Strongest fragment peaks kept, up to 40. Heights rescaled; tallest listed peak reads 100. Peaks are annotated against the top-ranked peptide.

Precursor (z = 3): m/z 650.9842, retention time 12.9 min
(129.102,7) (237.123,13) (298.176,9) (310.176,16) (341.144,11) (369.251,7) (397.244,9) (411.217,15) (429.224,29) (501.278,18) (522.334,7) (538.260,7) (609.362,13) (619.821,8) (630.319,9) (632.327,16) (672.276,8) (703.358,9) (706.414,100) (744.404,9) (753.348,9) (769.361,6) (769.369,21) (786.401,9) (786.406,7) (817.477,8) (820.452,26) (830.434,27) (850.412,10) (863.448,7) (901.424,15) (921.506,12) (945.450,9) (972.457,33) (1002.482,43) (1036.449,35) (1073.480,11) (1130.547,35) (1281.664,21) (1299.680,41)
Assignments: 310.176 [y2+ +YK], 522.334 [y4+ +LV], 609.362 [y5+ +S], 706.414 [y6+ +P], 820.452 [y7+ +N], 921.506 [y8+ +T], 429.224 [b3+ +KYH], 769.361 [b6+ +PQD], 129.102 [y1-H2O+], 753.348 [y13-NH3++], 411.217 [b3-H2O+], 298.176 [internal PSL], 341.144 [internal PQD], 397.244 [internal PSLV]
Candidate sequences: {"KYHPQDC(cam)TTNPSLVYK": "99%"}
Mods: carbamidomethylation on C7; Chemical formula: C86H131N23O27S; Intensity explained: 38%; Bonds covered: 8 of 15; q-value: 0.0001; Order taken from the database: K1-H3, P4-D6, C7-T8, L13-V14, Y15-K16

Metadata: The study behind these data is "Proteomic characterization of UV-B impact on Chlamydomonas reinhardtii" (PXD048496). The biological source of the sample is Chlamydomonas reinhardtii. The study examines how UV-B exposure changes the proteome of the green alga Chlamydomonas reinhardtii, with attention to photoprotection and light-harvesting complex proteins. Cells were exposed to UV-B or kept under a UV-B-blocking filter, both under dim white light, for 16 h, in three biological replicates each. The sample: material: cells, membrane-enriched pellet; treatment: control (UV-B blocked); time: 16 h; medium: High Salt Medium. The enzyme used for digestion was trypsin. Instrument = Q Exactive HF.